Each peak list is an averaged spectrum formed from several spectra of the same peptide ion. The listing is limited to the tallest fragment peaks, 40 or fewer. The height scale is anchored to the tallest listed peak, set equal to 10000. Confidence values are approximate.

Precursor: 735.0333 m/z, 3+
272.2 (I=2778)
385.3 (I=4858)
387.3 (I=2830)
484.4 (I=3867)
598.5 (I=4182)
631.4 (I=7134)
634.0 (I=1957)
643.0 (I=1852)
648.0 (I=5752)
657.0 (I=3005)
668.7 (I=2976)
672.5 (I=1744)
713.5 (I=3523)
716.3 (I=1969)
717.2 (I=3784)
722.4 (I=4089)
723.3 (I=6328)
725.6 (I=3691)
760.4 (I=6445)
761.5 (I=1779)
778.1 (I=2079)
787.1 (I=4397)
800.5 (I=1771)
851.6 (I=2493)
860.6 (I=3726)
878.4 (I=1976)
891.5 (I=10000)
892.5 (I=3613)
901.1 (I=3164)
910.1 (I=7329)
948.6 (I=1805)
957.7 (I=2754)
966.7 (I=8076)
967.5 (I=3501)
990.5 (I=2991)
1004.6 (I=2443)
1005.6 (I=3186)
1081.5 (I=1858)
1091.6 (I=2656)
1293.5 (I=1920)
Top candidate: Q[-17.0265]SGVKEEHSFTVMEFVLPR
Confidence: 0.99
Mods: cyclisation to pyroglutamate on Q1 | Chemical formula: C99H151N25O30S | Theoretical neutral mass: 2202.0779 Da | Explained intensity: 70%
Ion assignments: 272.2 y2; 385.3 y3; 484.4 y4; 598.5 b11-H2O++; 631.4 y5; 648.0 b12-H2O++; 657.0 b12++; 713.5 b13-H2O++; 722.4 b13++; 760.4 y6; 761.5 y6 iso1; 778.1 b14-H2O++; 787.1 b14++; 851.6 b15-H2O++; 860.6 b15++; 878.4 b8; 891.5 y7; 892.5 y7 iso1; 901.1 b16-H2O++; 910.1 b16++; 957.7 b17-H2O++; 966.7 b17++; 990.5 y8; 1091.6 y9

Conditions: The sample analysed here came from Rattus norvegicus. Note that fragmentation was by CID. Fragment m/z values are accurate only to about 0.5.